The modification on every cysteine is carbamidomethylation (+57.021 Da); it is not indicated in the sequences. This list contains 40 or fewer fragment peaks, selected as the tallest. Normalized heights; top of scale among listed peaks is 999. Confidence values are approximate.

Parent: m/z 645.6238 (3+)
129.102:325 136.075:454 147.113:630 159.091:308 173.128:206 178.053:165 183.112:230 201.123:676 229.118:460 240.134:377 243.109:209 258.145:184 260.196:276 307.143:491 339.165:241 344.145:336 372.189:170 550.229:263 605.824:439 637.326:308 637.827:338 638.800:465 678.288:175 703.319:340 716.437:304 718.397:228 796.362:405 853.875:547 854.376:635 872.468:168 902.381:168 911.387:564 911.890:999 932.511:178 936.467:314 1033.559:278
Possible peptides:
1. LDDWELRDDVQNECK (confident)
Mods: only the fixed ones | Calculated monoisotopic mass: 1933.8476 Da | Error: +1.0 ppm | Matched intensity: 62% | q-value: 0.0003
Fragment annotation: 147.113 [y1]; 307.143 [y2]; 550.229 [y4]; 678.288 [y5]; 638.800 [y10++]; 703.319 [y11++]; 796.362 [y12++]; 853.875 [y13++]; 911.387 [y14++]; 229.118 [b2]; 344.145 [b3]; 129.102 [y1-H2O]; 902.381 [y14-H2O++]; 201.123 [a2]; 243.109 [int(QN)]; 159.091 [imm(W)]; 854.376 [y13++ isotope]; 911.890 [y14++ isotope]

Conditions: Metaproteomic analysis of biological traces recovered from historical garments to identify proteins from humans, microbes and other organisms. Thirteen textile samples were analysed. Sample details: material: biological traces on historical clothing; extract: SDS-PAGE single band, trypsin digest. Protein digestion was performed with trypsin. Acquired on Orbitrap Astral.